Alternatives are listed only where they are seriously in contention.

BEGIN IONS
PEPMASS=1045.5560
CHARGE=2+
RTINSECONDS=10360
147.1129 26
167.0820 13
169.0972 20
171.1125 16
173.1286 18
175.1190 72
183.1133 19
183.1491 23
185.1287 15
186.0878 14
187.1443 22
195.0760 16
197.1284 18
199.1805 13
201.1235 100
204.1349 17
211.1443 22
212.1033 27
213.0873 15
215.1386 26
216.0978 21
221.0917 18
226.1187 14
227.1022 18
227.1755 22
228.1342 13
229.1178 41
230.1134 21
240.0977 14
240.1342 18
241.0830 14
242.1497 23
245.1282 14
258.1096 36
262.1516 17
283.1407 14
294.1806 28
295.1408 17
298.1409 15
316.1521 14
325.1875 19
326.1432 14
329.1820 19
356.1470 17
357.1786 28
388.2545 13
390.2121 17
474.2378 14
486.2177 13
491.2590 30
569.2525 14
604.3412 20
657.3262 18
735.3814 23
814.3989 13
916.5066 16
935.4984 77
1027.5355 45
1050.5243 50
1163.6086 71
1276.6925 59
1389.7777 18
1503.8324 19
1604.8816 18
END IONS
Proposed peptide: DLQETNLLLDSLMLTQSR, very high
Mods: none; Elemental formula: C88H152N24O32S; Theoretical neutral mass: 2089.0725 Da; Precursor error: +11.9 ppm; Bonds covered: 15 of 17; Observed mass: 2089.097 Da
Peaks accounted for: 175.1190 y1, 187.1443 LT-28 internal, 197.1284 LT-18 internal, 199.1805 LL-28 internal, 201.1235 a2, 212.1033 TQ-18 internal, 215.1386 LT internal, 216.0978 TN internal, 227.1755 LL internal, 228.1342 NL internal, 229.1178 b2, 230.1134 TQ internal, 240.0977 QE-18 internal, 242.1497 LQ internal, 245.1282 y2-17, 258.1096 QE internal, 262.1516 y2, 298.1409 LDS-18 internal, 316.1521 LDS internal, 329.1820 a3, 357.1786 b3, 390.2121 y3, 474.2378 MLTQ internal, 486.2177 b4, 491.2590 y4, 569.2525 b5-18, 604.3412 y5, 735.3814 y6, 814.3989 b7, 935.4984 y8, 1050.5243 y9, 1163.6086 y10, 1276.6925 y11, 1389.7777 y12, 1503.8324 y13, 1604.8816 y14

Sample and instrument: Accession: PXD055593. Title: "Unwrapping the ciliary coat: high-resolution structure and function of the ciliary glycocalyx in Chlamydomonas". Species of origin: Chlamydomonas reinhardtii. The sample: strain: M32; genotype: wild type; material: isolated cilia. The proteins underwent trypsin digestion. Peptides were fragmented with HCD and the spectra were recorded on Q Exactive HF.